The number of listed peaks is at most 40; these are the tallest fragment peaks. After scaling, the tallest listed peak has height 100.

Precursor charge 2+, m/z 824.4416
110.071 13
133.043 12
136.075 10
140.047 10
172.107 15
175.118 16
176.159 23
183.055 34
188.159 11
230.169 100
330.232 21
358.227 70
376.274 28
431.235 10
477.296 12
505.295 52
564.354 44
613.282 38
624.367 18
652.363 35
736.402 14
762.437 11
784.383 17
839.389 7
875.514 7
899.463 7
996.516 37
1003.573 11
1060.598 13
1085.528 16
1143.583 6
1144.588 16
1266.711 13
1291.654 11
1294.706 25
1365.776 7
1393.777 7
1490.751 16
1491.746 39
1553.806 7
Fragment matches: [(136.075, "imm Y"), (230.169, "tag ion"), (330.232, "a1"), (358.227, "b1"), (376.274, "y1"), (477.296, "a2"), (505.295, "b2"), (564.354, "y3"), (624.367, "a3"), (652.363, "b3"), (736.402, "y5"), (899.463, "y6"), (996.516, "y7"), (1143.583, "y8")]
Assignment: (tmt)-QFFPYGDSTK(tmt)
Certainty: 0.99
Mods: a TMT 6/10/11-plex tag on the N-terminus and a TMT 6/10/11-plex tag on K10
Formula: C72[13C]8H116N14[15N]2O21
Calculated mass: 1646.8710 Da
Precursor error: -1.4 ppm
Share of listed intensity explained: 53%
Source protein: EF-hand domain-containing protein (NEMVEDRAFT_v1g239489, A7RN05)
Order taken from the database: G6-D7, S8-T9

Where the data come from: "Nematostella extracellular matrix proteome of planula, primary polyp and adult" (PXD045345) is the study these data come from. The sample is from Nematostella vectensis. For digestion, trypsin was used. MS instrument: Q Exactive.